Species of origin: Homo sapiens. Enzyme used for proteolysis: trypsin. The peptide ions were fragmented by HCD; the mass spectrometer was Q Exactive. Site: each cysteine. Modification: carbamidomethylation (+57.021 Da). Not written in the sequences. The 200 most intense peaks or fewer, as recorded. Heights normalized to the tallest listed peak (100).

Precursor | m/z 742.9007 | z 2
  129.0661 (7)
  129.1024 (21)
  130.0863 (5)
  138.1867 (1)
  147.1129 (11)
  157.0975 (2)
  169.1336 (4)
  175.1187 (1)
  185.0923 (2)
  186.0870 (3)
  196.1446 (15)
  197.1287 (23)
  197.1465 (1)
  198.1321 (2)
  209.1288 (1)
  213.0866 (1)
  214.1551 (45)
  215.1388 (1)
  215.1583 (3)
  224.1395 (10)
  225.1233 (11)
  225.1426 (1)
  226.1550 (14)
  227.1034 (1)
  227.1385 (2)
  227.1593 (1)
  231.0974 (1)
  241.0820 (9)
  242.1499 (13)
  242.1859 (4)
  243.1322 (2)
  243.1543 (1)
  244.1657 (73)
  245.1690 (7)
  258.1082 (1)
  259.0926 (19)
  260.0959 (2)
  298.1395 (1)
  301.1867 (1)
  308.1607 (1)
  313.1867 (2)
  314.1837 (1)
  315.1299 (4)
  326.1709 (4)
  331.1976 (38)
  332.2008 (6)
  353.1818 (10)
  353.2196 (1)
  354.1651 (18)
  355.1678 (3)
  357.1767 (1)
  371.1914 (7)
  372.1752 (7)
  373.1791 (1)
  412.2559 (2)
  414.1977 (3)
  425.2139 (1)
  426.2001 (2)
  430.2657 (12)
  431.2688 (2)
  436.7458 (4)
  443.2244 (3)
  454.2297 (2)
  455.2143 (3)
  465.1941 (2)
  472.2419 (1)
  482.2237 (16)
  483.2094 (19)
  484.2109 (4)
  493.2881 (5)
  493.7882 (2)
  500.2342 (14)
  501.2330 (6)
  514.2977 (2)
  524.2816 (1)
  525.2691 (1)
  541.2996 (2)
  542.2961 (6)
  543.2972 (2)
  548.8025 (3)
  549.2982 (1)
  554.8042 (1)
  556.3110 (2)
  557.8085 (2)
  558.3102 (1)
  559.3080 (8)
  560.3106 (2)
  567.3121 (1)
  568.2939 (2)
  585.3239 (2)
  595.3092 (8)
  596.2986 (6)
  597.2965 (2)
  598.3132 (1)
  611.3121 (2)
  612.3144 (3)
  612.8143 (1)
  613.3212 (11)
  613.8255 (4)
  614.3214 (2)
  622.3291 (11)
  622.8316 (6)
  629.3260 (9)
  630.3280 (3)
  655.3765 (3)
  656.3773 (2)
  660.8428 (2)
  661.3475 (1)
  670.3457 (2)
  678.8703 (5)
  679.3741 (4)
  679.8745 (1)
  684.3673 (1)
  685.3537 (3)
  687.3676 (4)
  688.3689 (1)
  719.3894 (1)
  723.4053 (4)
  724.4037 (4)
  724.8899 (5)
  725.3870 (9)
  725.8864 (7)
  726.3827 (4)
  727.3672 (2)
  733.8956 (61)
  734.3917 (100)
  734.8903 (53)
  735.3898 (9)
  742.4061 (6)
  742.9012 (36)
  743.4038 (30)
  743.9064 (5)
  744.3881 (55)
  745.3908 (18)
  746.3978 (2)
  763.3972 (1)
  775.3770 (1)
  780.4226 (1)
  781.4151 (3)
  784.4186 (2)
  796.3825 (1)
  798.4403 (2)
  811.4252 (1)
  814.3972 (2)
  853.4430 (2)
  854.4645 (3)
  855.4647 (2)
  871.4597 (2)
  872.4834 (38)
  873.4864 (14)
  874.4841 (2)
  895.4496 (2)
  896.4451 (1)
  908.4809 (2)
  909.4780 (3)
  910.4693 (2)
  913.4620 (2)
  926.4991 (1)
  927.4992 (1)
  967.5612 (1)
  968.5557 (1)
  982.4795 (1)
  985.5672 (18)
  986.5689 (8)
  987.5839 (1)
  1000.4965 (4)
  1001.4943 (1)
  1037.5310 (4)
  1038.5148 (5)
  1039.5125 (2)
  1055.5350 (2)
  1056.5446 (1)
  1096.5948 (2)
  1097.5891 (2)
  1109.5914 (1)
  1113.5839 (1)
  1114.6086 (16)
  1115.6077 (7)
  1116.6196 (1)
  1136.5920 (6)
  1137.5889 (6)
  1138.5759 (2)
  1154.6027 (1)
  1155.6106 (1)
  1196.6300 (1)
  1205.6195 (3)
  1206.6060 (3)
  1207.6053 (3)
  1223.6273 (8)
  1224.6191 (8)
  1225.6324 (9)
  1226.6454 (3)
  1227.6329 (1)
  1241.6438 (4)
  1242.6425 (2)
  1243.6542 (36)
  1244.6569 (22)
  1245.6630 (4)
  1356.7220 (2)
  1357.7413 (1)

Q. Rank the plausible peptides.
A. QIEELKGQEVSPK
ID confidence: confident, 99%

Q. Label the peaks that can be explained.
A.
- y1, 147.11
- y2, 244.17
- y3, 331.20
- y4, 430.27
- y5, 559.31
- y6, 687.37
- y8, 872.48
- y8²⁺, 436.75
- y9, 985.57
- y9²⁺, 493.29
- y10, 1114.61
- y10²⁺, 557.81
- y11, 1243.65
- y11²⁺, 622.33
- y12²⁺, 678.87
- b2, 242.15
- b3, 371.19
- b4, 500.23
- b5, 613.32
- b7, 798.44
- b8, 926.50
- b9, 1055.54
- b10, 1154.60
- b11, 1241.64
- y1-H2O, 129.10
- y1-NH3, 130.09
- y2-H2O, 226.16
- y2-NH3, 227.14
- y3-H2O, 313.19
- y4-H2O, 412.26
- y5-H2O, 541.30
- y6-NH3, 670.35
- y7-NH3, 727.37
- y8-H2O, 854.46
- y9-H2O, 967.56
- y10-H2O, 1096.59
- y10-H2O²⁺, 548.80
- y11-H2O, 1225.63
- b2-H2O, 224.14
- b2-NH3, 225.12
- b3-H2O, 353.18
- b3-NH3, 354.17
- b4-H2O, 482.22
- b4-NH3, 483.21
- b5-H2O, 595.31
- b5-NH3, 596.30
- b6-H2O, 723.41
- b7-H2O, 780.42
- b7-NH3, 781.42
- b8-H2O, 908.48
- b9-H2O, 1037.53
- b9-NH3, 1038.51
- b10-H2O, 1136.59
- b11-H2O, 1223.63
- b11-NH3, 1224.62
- b11-H2O²⁺, 612.31
- b12-H2O²⁺, 660.84
- a2, 214.16
- a4, 472.24
- a5, 585.32
- parent-H2O²⁺, 733.90
- parent-NH3²⁺, 734.39
- parent²⁺, 742.90
- internal-SP-CO, 157.10
- internal-SP, 185.09
- internal-GQ, 186.09
- internal-IE-CO, 215.14
- internal-EE-CO, 231.10
- internal-EE-H2O, 241.08
- internal-LK, 242.19
- internal-IE, 243.13
- internal-QE, 258.11
- internal-EE, 259.09
- internal-KGQ, 314.18
- internal-GQE, 315.13
- internal-QEV, 357.18
- internal-IEE, 372.18
- internal-GQEV, 414.20
- internal-KGQE, 443.22
- a2 isotope, 215.16
- b2-H2O isotope, 225.14
- y2-H2O isotope, 227.16
- b2 isotope, 243.15
- y2 isotope, 245.17
- internal-EE isotope, 260.10
- y3 isotope, 332.20
- b3-NH3 isotope, 355.17
- internal-IEE isotope, 373.18
- y4 isotope, 431.27
- b4-NH3 isotope, 484.21
- y9²⁺ isotope, 493.79
- b4 isotope, 501.23
- y10²⁺ isotope, 558.31
- y5 isotope, 560.31
- b5-NH3 isotope, 597.30
- b11-H2O²⁺ isotope, 612.81
- b5 isotope, 614.32
- y11²⁺ isotope, 622.83
- b12-H2O²⁺ isotope, 661.35
- y12²⁺ isotope, 679.37
- y12²⁺ 2nd isotope, 679.87
- y6 isotope, 688.37
- parent-NH3²⁺ isotope, 734.89
- parent-NH3²⁺ 2nd isotope, 735.39
- parent²⁺ isotope, 743.40
- parent²⁺ 2nd isotope, 743.91
- y8-H2O isotope, 855.46
- y8 isotope, 873.49
- y8 2nd isotope, 874.48
- b8 isotope, 927.50
- y9 isotope, 986.57
- b9-NH3 isotope, 1039.51
- b9 isotope, 1056.54
- y10-H2O isotope, 1097.59
- y10 isotope, 1115.61
- y10 2nd isotope, 1116.62
- b10-H2O isotope, 1137.59
- b10 isotope, 1155.61
- y11-H2O isotope, 1226.65
- b11 isotope, 1242.64
- y11 isotope, 1244.66
- y11 2nd isotope, 1245.66

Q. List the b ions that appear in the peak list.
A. b2, b3, b4, b5, b7, b8, b9, b10 and b11.

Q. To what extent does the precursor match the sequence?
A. The theoretical value, m/z 742.9014, yields a relative error of -0.9 ppm.

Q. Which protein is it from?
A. Ubiquitin carboxyl-terminal hydrolase isozyme L1 (UCHL1, P09936), residues 66 to 78.

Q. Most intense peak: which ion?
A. Assignment for m/z 734.3917: parent-NH3²⁺, i.e. the whole peptide after loss of ammonia.